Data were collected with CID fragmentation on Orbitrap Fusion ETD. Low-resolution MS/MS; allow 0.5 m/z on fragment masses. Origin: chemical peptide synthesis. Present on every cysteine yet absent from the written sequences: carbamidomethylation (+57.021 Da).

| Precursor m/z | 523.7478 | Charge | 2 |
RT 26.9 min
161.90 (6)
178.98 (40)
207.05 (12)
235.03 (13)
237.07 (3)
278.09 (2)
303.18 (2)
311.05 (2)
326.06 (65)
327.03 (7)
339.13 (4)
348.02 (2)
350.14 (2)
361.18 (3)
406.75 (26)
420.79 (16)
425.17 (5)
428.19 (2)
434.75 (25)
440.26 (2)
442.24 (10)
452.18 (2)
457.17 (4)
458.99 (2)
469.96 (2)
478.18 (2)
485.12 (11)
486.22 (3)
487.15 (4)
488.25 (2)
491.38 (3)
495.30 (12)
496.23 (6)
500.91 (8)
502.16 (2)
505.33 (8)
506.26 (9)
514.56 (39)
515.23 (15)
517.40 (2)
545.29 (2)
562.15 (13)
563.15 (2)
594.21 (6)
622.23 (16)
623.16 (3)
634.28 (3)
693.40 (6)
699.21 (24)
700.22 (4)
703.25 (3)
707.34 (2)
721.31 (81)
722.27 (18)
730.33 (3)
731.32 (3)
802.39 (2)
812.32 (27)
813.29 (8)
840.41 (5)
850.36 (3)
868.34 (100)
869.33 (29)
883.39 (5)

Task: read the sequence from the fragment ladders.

Precursor m/z 523.7478 at 2+ works out to 1045.481 Da neutral mass.

Beginning at water plus a proton (19.018), read the y ions from the C-terminus:
y1 178.98: +159.96 = C(+57.02)
y2 326.06: +147.08 = F
y3 425.17: +99.11 = V
y4 562.15: +136.98 = H
y5 699.21: +137.06 = H
y6 812.32: +113.11 = L/I
y7 883.39: +71.07 = A
Going from the last y ion to the whole peptide (MH+): 163.10 = Y

b series, read from the N-terminus, beginning at a proton (1.007):
b2 235.03: +234.02 = possibly A + Y, or F + S, or H + P, or M(+15.99) + S
b4 485.12: +250.09 = possibly H + L/I, or S + Y
b5 622.23: +137.11 = H
b6 721.31: +99.08 = V
b7 868.34: +147.03 = F
Whole peptide (MH+, less water) minus the last b ion: 160.14 = C(+57.02)

Assigned peptide YALHHVFC, theoretical mass 1045.480 Da. The ladders do not distinguish L from I.

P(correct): 0.99
What each peak is:
  178.98 y1 +C
  326.06 y2 +F
  425.17 y3 +V
  562.15 y4 +H
  699.21 y5 +H
  812.32 y6 +L
  406.75 y6^2+
  883.39 y7 +A
  442.24 y7^2+
  235.03 b2 +YA
  485.12 b4 +LH
  622.23 b5 +H
  721.31 b6 +V
  868.34 b7 +F
  434.75 b7^2+
  703.25 b6-18
  850.36 b7-18
  207.05 a2
  457.17 a4
  594.21 a5
  840.41 a7
  514.56 precursor-18^2+
  486.22 b4 iso1
  563.15 y4 iso1
  623.16 b5 iso1
  700.22 y5 iso1
  722.27 b6 iso1
  813.29 y6 iso1
  869.33 b7 iso1